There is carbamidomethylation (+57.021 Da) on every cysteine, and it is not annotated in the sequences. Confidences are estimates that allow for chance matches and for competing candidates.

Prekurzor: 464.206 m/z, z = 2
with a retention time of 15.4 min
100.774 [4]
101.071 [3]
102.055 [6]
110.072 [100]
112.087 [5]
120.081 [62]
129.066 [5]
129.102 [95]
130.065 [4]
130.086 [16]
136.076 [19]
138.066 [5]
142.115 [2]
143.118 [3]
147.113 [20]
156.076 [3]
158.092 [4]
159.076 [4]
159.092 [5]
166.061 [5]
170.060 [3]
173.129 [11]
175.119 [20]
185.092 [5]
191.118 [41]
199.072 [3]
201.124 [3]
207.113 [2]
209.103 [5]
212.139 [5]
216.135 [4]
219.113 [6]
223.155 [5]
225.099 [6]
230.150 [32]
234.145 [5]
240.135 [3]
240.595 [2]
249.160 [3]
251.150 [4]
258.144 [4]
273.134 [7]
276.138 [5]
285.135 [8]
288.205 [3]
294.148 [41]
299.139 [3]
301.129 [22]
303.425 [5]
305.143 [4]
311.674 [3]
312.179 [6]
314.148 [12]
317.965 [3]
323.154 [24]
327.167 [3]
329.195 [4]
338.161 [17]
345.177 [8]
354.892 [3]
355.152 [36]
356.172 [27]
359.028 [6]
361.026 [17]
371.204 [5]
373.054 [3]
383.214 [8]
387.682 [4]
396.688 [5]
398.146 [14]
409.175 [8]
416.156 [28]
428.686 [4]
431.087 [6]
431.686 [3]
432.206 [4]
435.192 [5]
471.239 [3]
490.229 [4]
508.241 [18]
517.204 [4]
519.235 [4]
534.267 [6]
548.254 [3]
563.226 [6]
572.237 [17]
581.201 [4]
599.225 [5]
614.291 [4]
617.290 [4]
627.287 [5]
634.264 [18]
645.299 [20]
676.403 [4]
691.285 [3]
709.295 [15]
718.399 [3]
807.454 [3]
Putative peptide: AFHYDM(+15.99)K
Match probability: 99%
Modified residues: oxidation on M6 | Theoretical neutral mass: 926.3956 Da | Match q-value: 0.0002 | Measured neutral mass: 926.397 Da | Stretches of unproven order: none
Marked peaks:
  110.072 imm(H)
  120.081 imm(F)
  129.102 y1-H2O
  130.086 y1-NH3
  136.076 imm(Y)
  147.113 y1
  191.118 a2
  219.113 b2
  230.150 y2-CH4SO
  273.134 internal HY-CO
  276.138 y2-H2O
  285.135 internal FH
  294.148 y2
  301.129 internal HY
  323.154 y5-CH4SO++
  338.161 b3-H2O
  345.177 y3-CH4SO
  355.152 y5++
  356.172 b3
  396.688 y6-CH4SO++
  409.175 y3
  416.156 internal HYD
  428.686 y6++
  432.206 p-CH4SO++
  508.241 y4-CH4SO
  519.235 b4
  563.226 internal FHYD
  572.237 y4
  634.264 b5
  645.299 y5-CH4SO
  691.285 y5-H2O
  709.295 y5

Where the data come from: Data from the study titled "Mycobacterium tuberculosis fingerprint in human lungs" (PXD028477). The study's record names Homo sapiens and Mycobacterium tuberculosis H37Rv. Recorded for this sample: material: exhaled breath condensate; extract: total protein, trypsin digest. Enzymatic digestion was performed using trypsin. MS/MS acquired on Q Exactive HF-X.